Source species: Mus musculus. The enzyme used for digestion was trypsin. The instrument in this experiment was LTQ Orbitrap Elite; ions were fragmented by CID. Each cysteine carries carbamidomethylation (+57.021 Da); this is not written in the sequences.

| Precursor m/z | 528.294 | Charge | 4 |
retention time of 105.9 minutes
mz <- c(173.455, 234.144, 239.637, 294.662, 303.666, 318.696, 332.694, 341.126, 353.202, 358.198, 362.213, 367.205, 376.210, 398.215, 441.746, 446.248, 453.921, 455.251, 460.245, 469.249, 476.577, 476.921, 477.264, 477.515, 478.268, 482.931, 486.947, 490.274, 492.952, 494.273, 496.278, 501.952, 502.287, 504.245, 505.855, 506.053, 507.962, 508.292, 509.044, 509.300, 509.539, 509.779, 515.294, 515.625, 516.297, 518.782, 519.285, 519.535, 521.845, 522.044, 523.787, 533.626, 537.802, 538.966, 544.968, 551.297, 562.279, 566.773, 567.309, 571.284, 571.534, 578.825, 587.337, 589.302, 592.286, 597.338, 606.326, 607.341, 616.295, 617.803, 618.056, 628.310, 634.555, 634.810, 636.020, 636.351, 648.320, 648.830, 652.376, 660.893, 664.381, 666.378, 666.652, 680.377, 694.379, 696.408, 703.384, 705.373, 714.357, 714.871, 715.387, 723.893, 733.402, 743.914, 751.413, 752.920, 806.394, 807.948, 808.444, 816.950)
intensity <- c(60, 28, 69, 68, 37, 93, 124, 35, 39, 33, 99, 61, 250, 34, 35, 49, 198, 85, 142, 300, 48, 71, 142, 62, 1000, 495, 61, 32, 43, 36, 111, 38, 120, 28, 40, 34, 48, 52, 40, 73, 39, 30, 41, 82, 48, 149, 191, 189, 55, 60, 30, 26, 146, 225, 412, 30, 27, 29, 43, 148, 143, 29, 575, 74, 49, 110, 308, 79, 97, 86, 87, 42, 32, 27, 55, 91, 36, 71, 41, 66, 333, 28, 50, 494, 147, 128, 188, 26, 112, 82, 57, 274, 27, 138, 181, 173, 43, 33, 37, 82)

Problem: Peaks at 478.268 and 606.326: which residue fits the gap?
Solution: gap=128.058; residue=glutamine (Q); residue mass=128.059

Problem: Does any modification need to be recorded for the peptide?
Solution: No, none.

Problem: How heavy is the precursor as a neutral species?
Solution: 2109.147 Da; that is (m/z − 1.00728) times 4.

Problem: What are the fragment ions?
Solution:
m/z 234.144: y2
m/z 478.268: y4
m/z 239.637: y4++
m/z 606.326: y5
m/z 303.666: y5++
m/z 353.202: y6++
m/z 537.802: y10++
m/z 587.337: y11++
m/z 680.377: y12++
m/z 453.921: y12+++
m/z 723.893: y13++
m/z 482.931: y13+++
m/z 494.273: b5
m/z 551.297: b6
m/z 664.381: b7
m/z 332.694: b7++
m/z 751.413: b8
m/z 376.210: b8++
m/z 469.249: b9++
m/z 518.782: b10++
m/z 703.384: b14++
m/z 752.920: b15++
m/z 502.287: b15+++
m/z 816.950: b16++
m/z 544.968: b16+++
m/z 589.302: y5-NH3
m/z 294.662: y5-H2O++
m/z 578.825: y11-NH3++
m/z 733.402: b8-H2O
m/z 367.205: b8-H2O++
m/z 460.245: b9-H2O++
m/z 509.779: b10-H2O++
m/z 694.379: b14-H2O++
m/z 743.914: b15-H2O++
m/z 807.948: b16-H2O++
m/z 523.787: precursor-H2O++++
m/z 519.285: b10++ M+1
m/z 808.444: b16-H2O++ M+1

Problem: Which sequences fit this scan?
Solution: SVHVAGLSWVKPGSVQPFSK - firm, 99%

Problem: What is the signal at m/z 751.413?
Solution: m/z 751.413 corresponds to b8, i.e. the first 8 residues (SVHVAGLS), charge 1+.

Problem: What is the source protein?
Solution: AKT-interacting protein (Aktip, Q64362), residues 266 to 285.

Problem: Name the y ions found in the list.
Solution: y2, y4, y5, y6, y10, y11, y12 and y13.